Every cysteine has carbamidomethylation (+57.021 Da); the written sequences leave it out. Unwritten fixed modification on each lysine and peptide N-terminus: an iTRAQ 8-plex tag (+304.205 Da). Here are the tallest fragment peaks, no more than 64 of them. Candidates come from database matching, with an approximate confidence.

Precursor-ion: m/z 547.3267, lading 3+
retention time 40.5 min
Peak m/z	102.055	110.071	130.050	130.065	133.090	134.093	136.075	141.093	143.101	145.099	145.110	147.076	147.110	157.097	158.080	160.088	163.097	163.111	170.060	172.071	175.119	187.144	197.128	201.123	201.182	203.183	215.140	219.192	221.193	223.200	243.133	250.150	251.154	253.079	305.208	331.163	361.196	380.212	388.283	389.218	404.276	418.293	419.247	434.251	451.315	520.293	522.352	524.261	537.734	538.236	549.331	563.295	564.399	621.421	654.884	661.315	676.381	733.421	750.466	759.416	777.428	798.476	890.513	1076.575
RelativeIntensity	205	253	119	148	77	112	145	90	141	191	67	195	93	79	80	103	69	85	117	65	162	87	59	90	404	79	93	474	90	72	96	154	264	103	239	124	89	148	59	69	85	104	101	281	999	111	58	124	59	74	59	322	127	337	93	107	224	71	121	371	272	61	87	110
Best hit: EELTLEGIK
Probability correct: 0.99
Mods: only the fixed ones | Formula: C59[13C]14H126N16[15N]2O23 | Calculated mass: 1638.9654 Da | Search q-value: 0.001 | Measured neutral mass: 1638.958 Da | Residues the ladder does not order: none
Peak assignments: y1 +K = 451.315; y2 +I = 564.399; y3 +G = 621.421; y4 +E = 750.466; b1 +E = 434.251; b2 +E = 563.295; b3 +L = 676.381; b4 +T = 777.428; b5 +L = 890.513; b7 +EG = 1076.575; b4-18 = 759.416; imm(E) = 102.055

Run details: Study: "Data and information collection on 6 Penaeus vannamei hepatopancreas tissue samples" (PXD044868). Sampled organism(s): Penaeus vannamei. Recorded for this sample: material: hepatopancreas; treatment: white spot syndrome virus infection; time: 12 h post infection. Peptides were generated by digestion with trypsin. Run on Q Exactive HF.